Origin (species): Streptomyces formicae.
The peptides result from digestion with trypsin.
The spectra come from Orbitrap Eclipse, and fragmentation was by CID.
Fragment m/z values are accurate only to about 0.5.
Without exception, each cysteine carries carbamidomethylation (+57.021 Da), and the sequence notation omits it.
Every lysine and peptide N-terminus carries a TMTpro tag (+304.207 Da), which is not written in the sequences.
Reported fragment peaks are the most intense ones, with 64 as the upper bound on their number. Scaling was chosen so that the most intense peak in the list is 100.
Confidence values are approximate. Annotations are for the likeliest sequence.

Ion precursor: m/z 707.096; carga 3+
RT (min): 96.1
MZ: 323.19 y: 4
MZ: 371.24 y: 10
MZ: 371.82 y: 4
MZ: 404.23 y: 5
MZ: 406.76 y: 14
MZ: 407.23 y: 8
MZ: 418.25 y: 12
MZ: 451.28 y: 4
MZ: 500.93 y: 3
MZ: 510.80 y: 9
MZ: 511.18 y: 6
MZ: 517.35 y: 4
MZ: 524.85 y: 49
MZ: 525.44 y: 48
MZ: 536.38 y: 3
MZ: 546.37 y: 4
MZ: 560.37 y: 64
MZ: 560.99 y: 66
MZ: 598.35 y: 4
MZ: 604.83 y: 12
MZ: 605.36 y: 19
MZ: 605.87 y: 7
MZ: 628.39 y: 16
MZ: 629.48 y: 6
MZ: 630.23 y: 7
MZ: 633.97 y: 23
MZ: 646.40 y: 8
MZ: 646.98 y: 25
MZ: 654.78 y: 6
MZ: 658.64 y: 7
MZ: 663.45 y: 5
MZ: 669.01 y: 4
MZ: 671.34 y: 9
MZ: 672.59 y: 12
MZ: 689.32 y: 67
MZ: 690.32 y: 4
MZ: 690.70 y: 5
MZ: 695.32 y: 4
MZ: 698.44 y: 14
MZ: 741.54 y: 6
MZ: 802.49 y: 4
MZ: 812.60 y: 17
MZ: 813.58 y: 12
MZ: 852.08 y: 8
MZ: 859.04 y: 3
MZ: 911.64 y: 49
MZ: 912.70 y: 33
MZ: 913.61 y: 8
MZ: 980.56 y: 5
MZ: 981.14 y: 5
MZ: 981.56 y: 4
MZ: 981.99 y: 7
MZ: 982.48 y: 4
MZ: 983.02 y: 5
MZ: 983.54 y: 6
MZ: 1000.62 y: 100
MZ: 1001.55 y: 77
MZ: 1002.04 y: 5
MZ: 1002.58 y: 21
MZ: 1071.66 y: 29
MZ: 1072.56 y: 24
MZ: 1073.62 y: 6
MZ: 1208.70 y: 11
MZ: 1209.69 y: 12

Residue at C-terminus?
Arginine [R].

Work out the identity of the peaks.
y(3) = 404.23, b(1) = 418.25, y(8) 2+ = 500.93, y(4) = 517.35, b(7) 2+ = 524.85, y(9) 2+ = 536.38, b(8) 2+ = 560.37, y(10) 2+ = 604.83, b(3) = 628.39, b(3) iso1 = 629.48, b(10) 2+ = 689.32, b(4) = 741.54, b(5) = 812.60, b(6) = 911.64, b(6) iso1 = 912.70, y(8)-NH3 = 983.54, y(8) = 1000.62, y(8) iso1 = 1001.55, y(9) = 1071.66, y(9) iso1 = 1072.56, y(10) = 1208.70

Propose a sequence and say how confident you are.
* IPILAVHAPCLLITQR	0.99

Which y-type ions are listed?
y3, y4, y8, y9 and y10.

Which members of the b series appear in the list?
b1, b3, b4, b5, b6, b7, b8 and b10.

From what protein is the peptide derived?
Sugar phosphate isomerase/epimerase (KY5_4514, A0A291QD33), residues 81 to 96.